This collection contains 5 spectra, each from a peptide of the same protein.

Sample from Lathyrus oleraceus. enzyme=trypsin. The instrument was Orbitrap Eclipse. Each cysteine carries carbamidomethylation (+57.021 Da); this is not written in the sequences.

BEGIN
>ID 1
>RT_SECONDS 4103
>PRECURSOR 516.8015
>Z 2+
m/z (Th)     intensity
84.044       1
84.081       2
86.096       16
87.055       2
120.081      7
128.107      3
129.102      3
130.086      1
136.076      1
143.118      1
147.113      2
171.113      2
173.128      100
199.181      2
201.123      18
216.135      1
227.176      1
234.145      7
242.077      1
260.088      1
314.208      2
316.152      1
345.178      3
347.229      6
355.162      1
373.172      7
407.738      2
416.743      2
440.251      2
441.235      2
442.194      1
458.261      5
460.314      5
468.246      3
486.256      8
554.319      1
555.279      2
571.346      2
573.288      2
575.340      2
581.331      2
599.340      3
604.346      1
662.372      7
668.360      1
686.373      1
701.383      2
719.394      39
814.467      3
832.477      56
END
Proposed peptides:
1. SILGSDLLSK, probability 0.99
Fragment matches: immonium K-NH3 at 84.081 | immonium L/I at 86.096 | y1-H2O at 129.102 | y1-NH3 at 130.086 | int. LG-CO at 143.118 | y1 at 147.113 | int. LG at 171.113 | a2 at 173.128 | int. IL-CO at 199.181 | b2 at 201.123 | y2-H2O at 216.135 | int. IL at 227.176 | y2 at 234.145 | int. GSD-H2O at 242.077 | int. GSD at 260.088 | b3 at 314.208 | int. SDL at 316.152 | y3 at 347.229 | int. LGSD at 373.172 | y8-H2O^2 at 407.738 | y8^2 at 416.743 | b5-H2O at 440.251 | b5 at 458.261 | y4 at 460.314 | b6-H2O at 555.279 | b6 at 573.288 | y5 at 575.340 | y6 at 662.372 | b7-H2O at 668.360 | b7 at 686.373 | y7-H2O at 701.383 | y7 at 719.394 | y8-H2O at 814.467 | y8 at 832.477

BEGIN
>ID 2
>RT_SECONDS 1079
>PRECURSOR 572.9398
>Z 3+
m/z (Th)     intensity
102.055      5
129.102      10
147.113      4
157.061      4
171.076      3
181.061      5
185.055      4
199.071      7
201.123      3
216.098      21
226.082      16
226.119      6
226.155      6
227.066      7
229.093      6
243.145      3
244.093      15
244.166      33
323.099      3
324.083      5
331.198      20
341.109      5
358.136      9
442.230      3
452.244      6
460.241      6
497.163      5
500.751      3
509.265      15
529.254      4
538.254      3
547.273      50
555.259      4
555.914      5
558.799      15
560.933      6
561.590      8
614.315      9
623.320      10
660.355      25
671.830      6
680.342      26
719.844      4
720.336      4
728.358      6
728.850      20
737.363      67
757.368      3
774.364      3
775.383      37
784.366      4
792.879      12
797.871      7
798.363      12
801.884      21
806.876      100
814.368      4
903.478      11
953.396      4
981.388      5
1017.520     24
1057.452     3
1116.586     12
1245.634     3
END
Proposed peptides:
1. NENNEVNKDISESPK, probability 0.99
Fragment matches: immonium E at 102.055 | y1-H2O at 129.102 | y1 at 147.113 | int. IS at 201.123 | a2 at 216.098 | b2-H2O at 226.082 | y2-H2O at 226.155 | b2-NH3 at 227.066 | int. NN at 229.093 | int. NK at 243.145 | b2 at 244.093 | y2 at 244.166 | y3 at 331.198 | b3-NH3 at 341.109 | b3 at 358.136 | y4-H2O at 442.230 | y8^2 at 452.244 | y4 at 460.241 | y9-NH3^2 at 500.751 | y9^2 at 509.265 | y5 at 547.273 | y10^2 at 558.799 | y11-H2O^2 at 614.315 | y11^2 at 623.320 | y6 at 660.355 | y12-NH3^2 at 671.830 | y12^2 at 680.342 | y13-H2O^2 at 728.358 | y13-NH3^2 at 728.850 | y13^2 at 737.363 | y7-H2O at 757.368 | y7 at 775.383 | y14-H2O^2 at 792.879 | y14^2 at 801.884 | y8 at 903.478 | y9 at 1017.520 | b9 at 1057.452 | y10 at 1116.586 | y11 at 1245.634

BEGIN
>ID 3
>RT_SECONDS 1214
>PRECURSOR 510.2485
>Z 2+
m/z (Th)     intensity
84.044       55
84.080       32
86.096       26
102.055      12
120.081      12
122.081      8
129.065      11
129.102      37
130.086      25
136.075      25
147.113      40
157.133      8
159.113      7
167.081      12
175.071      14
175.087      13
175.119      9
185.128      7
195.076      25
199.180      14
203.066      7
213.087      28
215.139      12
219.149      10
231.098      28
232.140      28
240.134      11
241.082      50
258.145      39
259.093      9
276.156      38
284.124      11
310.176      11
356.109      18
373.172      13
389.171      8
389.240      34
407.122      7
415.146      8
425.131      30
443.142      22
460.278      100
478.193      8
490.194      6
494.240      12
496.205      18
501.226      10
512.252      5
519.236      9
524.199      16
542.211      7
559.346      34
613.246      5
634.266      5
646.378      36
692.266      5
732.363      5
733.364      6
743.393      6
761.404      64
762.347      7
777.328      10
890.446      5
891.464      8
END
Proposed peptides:
1. EEDSVALEK, probability 0.99
Fragment matches: immonium E-H2O at 84.044 | immonium K-NH3 at 84.080 | immonium L/I at 86.096 | a1 at 102.055 | y1-H2O at 129.102 | y1-NH3 at 130.086 | y1 at 147.113 | int. AL-CO at 157.133 | int. DS-CO at 175.071 | int. AL at 185.128 | int. DS at 203.066 | a2 at 231.098 | b2-H2O at 241.082 | y2-H2O at 258.145 | b2 at 259.093 | y2 at 276.156 | b3-H2O at 356.109 | int. DSVA at 373.172 | y3 at 389.240 | b4-H2O at 443.142 | y4 at 460.278 | b5-H2O at 542.211 | y5 at 559.346 | b6-H2O at 613.246 | y6 at 646.378 | y7-H2O at 743.393 | y7 at 761.404 | y8 at 890.446

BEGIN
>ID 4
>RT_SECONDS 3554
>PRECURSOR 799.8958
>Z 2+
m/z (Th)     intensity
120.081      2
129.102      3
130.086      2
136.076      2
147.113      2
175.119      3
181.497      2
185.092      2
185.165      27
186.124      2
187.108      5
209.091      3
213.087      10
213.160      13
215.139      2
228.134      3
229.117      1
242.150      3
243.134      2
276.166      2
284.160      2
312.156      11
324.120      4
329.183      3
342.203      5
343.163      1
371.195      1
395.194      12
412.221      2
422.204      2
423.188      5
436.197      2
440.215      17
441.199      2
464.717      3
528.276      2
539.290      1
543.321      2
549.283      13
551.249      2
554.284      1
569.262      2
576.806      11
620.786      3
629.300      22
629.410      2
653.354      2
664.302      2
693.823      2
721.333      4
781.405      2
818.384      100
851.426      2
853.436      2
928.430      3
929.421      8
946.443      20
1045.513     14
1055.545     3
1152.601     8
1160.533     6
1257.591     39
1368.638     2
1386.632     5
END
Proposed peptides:
1. VIEPDVQPGDLCTR, probability 0.99
Fragment matches: y1 at 175.119 | int. PD-CO at 185.092 | a2 at 185.165 | int. PD at 213.087 | b2 at 213.160 | int. IE-CO at 215.139 | int. VQ at 228.134 | int. DL at 229.117 | int. IE at 243.134 | y2 at 276.166 | int. PDV at 312.156 | b3 at 342.203 | int. DVQ at 343.163 | y3 at 436.197 | int. PDVQ at 440.215 | int. EPDV at 441.199 | y8-H2O^2 at 464.717 | y4 at 549.283 | b5 at 554.284 | y11-NH3^2 at 620.786 | y11^2 at 629.300 | b6 at 653.354 | y12^2 at 693.823 | y6 at 721.333 | b7 at 781.405 | y7 at 818.384 | y8-H2O at 928.430 | y8-NH3 at 929.421 | y8 at 946.443 | y9 at 1045.513 | y10 at 1160.533 | y11 at 1257.591 | y12 at 1386.632

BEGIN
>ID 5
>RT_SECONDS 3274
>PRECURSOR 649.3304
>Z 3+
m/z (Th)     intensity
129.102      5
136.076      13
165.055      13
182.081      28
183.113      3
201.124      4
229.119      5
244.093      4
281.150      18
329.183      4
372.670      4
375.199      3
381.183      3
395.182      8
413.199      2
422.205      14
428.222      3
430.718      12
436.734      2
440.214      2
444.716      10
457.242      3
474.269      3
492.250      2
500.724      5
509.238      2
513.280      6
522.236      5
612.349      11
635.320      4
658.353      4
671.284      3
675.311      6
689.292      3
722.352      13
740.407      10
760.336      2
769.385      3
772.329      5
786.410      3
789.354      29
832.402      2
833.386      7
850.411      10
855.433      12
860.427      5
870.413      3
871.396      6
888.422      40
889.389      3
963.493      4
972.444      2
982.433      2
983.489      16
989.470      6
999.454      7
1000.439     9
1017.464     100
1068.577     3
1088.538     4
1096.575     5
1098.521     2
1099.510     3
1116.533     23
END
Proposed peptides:
1. LRNEVQDQLQSLM(+15.99)NNK, probability 0.99
Fragment matches: y1-H2O at 129.102 | int. LQS at 329.183 | y3 at 375.199 | b7^2 at 428.222 | int. QLQS at 457.242 | b8^2 at 492.250 | b4 at 513.280 | y4 at 522.236 | b5 at 612.349 | y5 at 635.320 | y6-CH4SO at 658.353 | y6 at 722.352 | b6 at 740.407 | y7-CH4SO at 786.410 | y7-H2O at 832.402 | y7-NH3 at 833.386 | y7 at 850.411 | b7 at 855.433 | y8 at 963.493 | b8 at 983.489 | a9 at 1068.577 | b9 at 1096.575

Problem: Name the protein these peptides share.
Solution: SLH domain-containing protein (KIW84_012805, A0A9D5BIE7, Pisum sativum).

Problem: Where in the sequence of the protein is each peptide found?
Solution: SILGSDLLSK (387-396), NENNEVNKDISESPK (413-427), VIEPDVQPGDLCTR (476-489), EEDSVALEK (734-742), LRNEVQDQLQSLMNNK (757-772).

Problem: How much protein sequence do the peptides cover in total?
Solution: They account for 64 of the protein's 983 residues (7%).